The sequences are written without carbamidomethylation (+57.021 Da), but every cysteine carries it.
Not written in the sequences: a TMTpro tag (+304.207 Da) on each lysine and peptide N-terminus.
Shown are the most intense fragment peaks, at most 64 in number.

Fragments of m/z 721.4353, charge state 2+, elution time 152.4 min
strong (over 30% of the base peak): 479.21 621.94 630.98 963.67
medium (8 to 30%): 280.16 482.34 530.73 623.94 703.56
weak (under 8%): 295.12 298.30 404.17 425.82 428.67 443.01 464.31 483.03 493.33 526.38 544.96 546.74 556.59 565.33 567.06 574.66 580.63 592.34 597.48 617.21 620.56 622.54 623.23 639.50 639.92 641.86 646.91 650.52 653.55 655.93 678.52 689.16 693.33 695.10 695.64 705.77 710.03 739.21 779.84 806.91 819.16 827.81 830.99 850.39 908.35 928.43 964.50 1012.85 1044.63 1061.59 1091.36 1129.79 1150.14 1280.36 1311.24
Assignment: FIITALPSIY (confident)
Molecular formula: C65[13C]7H113N11[15N]2O17 | Calculated monoisotopic mass: 1440.8553 Da | Mass error: +0.5 ppm | Intensity explained: 29% | Bonds covered: 5 of 9 | Protein match: Thioredoxin-related transmembrane protein 1 (Tmx1, Q8VBT0) | Protein's organism: Mus musculus | Observed mass: 1440.856 Da | Residues whose order the peaks leave open: F1-I2, T4-A5, P7-S8, I9-Y10
Peak assignments:
m/z 295.12: y2 +IY
m/z 479.21: y4 +PS
m/z 592.34: y5 +L
m/z 565.33: b2 +FI
m/z 678.52: b3 +I
m/z 963.67: b6 +TAL
m/z 650.52: a3
m/z 964.50: b6+i

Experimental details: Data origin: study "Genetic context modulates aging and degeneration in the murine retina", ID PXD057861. The sample is from Mus musculus. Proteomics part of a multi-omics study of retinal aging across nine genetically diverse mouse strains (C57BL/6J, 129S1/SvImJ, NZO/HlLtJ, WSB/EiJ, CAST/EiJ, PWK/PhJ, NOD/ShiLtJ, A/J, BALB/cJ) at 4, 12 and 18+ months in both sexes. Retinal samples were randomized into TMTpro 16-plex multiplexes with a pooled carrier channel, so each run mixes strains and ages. Sample conditions: material: retina; mixed conditions: nine mouse strains at 4, 12 and 18 months, both sexes, plus pooled carrier channel. Digested with trypsin. The instrument was Orbitrap Eclipse, and the fragmentation method was CID. MS2 resolution: low (0.5 m/z tolerance).